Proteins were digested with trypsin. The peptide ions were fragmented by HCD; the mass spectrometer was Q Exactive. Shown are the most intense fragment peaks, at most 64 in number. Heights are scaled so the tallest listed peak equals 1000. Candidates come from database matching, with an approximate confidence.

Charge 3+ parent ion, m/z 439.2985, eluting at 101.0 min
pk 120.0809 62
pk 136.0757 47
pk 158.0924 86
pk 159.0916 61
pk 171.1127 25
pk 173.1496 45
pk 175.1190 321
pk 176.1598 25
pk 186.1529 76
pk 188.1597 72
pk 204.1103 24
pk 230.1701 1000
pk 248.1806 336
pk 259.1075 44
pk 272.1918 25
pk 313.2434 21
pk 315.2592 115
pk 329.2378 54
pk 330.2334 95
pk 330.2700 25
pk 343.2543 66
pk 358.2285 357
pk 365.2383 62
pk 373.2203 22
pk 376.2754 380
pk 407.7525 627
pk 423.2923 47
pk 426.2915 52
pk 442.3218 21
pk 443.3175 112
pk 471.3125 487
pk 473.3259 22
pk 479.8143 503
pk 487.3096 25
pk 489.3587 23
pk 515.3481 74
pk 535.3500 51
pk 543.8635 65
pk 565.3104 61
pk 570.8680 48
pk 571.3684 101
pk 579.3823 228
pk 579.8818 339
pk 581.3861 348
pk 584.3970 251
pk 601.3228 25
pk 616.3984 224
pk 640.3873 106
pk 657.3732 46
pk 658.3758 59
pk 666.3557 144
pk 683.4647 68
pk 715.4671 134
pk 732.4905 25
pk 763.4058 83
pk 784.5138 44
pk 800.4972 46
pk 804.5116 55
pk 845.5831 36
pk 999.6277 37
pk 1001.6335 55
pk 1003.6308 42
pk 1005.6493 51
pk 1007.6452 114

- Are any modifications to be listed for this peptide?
  Yes. Mods: a TMT 6/10/11-plex tag on the N-terminus and a TMT 6/10/11-plex tag on K7.

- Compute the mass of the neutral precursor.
  Taking the proton mass 1.00728 off the m/z and then multiplying by 3 gives 1314.874 Da.

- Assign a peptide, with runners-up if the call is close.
  [+229.1629]-QIIVTRK[+229.1629]
Confidence in the match: 98%

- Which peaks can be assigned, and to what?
  intact tag at 230.1701, a1 at 330.2334, b1 at 358.2285, y1 at 376.2754, y5^2+ at 423.2923, a2 at 443.3175, b2 at 471.3125, y2-NH3 at 515.3481, b3 at 584.3970, y3-NH3 at 616.3984, b4 at 683.4647, y4-NH3 at 715.4671, y4 at 732.4905, b5 at 784.5138, y5 at 845.5831

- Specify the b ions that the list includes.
  b1, b2, b3, b4 and b5.

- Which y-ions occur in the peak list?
  y1, y4 and y5.

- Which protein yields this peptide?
  Pre-mRNA-processing-splicing factor 8 (PRPF8, Q6P2Q9), residues 1860 to 1866.

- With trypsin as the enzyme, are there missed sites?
  The sequence shows 1: after R6.